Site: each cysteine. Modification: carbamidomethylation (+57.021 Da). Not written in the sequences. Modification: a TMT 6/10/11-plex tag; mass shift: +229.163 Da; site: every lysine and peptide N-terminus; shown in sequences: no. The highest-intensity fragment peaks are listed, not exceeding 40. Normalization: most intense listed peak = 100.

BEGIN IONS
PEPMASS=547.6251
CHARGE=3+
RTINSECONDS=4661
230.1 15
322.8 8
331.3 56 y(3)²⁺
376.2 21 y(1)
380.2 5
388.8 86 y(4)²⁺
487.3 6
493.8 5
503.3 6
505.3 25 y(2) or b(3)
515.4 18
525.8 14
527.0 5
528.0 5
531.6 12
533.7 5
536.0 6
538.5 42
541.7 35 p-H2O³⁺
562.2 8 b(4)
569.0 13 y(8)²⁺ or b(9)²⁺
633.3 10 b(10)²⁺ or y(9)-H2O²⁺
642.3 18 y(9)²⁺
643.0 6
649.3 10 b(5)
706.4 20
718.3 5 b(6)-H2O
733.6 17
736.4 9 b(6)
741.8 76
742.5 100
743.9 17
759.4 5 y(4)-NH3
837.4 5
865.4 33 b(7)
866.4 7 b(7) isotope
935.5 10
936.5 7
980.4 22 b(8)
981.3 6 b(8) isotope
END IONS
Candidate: GAFGSSEDREK, probability 0.99
Mods: only the fixed ones | Calculated monoisotopic mass: 1639.8571 Da | Precursor mass error: -2.2 ppm | Explained intensity: 47% | Bond coverage: 7 of 10 | Protein match: Tapasin-related protein (Tapbpl, A6ILT2) | Position in protein: 49-59 | Organism: Rattus norvegicus | Observed mass: 1639.853 Da | Order not fixed by the main ion series: G1-A2, F3-G4, R9-E10

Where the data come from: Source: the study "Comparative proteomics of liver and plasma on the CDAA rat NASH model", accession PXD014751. The sample analysed here came from Rattus norvegicus. The digestion used trypsin. Instrument = Orbitrap Fusion Lumos; fragmentation = CID. The fragment scans are low resolution (about ±0.5 m/z).